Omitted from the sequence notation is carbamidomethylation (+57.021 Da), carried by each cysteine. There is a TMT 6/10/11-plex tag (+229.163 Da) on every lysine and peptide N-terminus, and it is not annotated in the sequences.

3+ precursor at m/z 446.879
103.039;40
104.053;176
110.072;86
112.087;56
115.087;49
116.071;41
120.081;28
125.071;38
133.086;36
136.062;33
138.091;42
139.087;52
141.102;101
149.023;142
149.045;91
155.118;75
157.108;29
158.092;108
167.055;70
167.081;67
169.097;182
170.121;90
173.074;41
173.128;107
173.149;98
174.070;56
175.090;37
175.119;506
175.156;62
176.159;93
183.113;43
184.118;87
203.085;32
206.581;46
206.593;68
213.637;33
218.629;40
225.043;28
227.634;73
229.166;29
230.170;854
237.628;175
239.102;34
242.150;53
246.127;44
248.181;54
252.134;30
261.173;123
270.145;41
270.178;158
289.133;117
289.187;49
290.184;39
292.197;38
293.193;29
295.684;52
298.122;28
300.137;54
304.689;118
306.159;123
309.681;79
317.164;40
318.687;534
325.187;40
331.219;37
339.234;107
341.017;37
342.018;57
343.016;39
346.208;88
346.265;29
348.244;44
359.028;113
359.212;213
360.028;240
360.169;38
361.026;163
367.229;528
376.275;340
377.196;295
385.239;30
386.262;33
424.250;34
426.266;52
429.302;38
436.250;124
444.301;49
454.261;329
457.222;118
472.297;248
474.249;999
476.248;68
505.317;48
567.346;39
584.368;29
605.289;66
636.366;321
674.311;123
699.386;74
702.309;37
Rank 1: HSIS(+79.97)MPAMR (prob. 0.99)
Modifications: phosphorylation on S4
Molecular formula: C50[13C]4H93N15[15N]O17PS2
Share of listed intensity explained: 58%
Cleavages seen: 8 of 8
Source protein: Tumor protein D53 (TPD52L1, Q16890)
Protein positions: 134-142
Stretches of unproven order: none
Peak annotations: y1 = 175.119, y2 = 306.159, y3 = 377.196, y4 = 474.249, y4(2+) = 237.628, y5 = 605.289, b1 = 367.229, b1(2+) = 184.118, b2 = 454.261, b2(2+) = 227.634, b3 = 567.346, y1-H2O = 157.108, y1-NH3 = 158.092, y2-NH3 = 289.133, y3-NH3 = 360.169, y4-NH3 = 457.222, y6-H3PO4 = 674.311, b2-H2O = 436.250, b2-H2O(2+) = 218.629, b4-H3PO4 = 636.366, b4-H3PO4(2+) = 318.687, a1 = 339.234, a2 = 426.266, internal PA-CO = 141.102, internal PA = 169.097, internal AM-CO = 175.090, internal AM = 203.085, internal MPA = 300.137, imm. M = 104.053, imm. H = 110.072, imm. R-NH3 = 112.087, intact tag = 230.170

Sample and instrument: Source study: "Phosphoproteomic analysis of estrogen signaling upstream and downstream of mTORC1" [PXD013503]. The sample material stems from Homo sapiens. Conditions of this sample: strain: MCF-7; material: cells; mixed conditions: estrogen; estrogen plus rapamycin. Measurements were performed with Q Exactive as the instrument.